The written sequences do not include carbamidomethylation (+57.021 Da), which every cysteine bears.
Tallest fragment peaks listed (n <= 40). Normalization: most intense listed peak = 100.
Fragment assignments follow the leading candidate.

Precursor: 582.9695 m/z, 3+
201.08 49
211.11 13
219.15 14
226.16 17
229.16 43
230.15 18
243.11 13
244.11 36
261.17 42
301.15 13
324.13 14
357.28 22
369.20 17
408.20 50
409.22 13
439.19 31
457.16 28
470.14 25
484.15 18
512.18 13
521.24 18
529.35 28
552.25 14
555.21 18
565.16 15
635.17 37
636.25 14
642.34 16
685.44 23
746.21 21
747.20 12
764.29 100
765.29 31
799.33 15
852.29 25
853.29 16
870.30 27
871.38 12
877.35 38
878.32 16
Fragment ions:
  261.17 y2 +NK
  408.20 y3 +F
  521.24 y4 +I
  635.17 y5 +N
  764.29 y6 +E
  877.35 y7 +I
  439.19 y7^2+
  229.16 b2 +EV
  457.16 b4 +LD
  685.44 b6 +ID
  799.33 b7 +N
  870.30 b8 +A
  243.11 y2-H2O
  211.11 b2-H2O
  324.13 b3-H2O
  552.25 b5-H2O
  201.08 a2
  409.22 y3 M+1
  636.25 y5 M+1
  765.29 y6 M+1
  871.38 b8 M+1
  878.32 y7 M+1
Proposed peptides:
#1 EVLDIDNAIENIFNK (99%)
Modifications: none | Elemental formula: C77H123N19O27 | Mass error: +1.8 ppm | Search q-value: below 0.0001 | Protein match: Alkaline phosphatase 3 (phoB, P19405) | Organism: Bacillus subtilis | Observed mass: 1745.887 Da | Order taken from the database: E1-V2, L3-D4, I5-D6, N14-K15

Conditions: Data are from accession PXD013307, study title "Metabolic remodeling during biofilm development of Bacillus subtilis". This sample is of Bacillus subtilis subsp. subtilis NCIB 3610 = ATCC 6051 = DSM 10 origin. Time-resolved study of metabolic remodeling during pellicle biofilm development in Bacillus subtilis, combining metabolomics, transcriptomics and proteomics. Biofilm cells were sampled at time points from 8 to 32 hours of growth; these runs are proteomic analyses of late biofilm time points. Sample conditions: strain: NCIB 3610; material: pellicle biofilm cells; time: 28 h. For digestion, trypsin was used. Fragmented using HCD. Fragment m/z values are accurate only to about 0.5.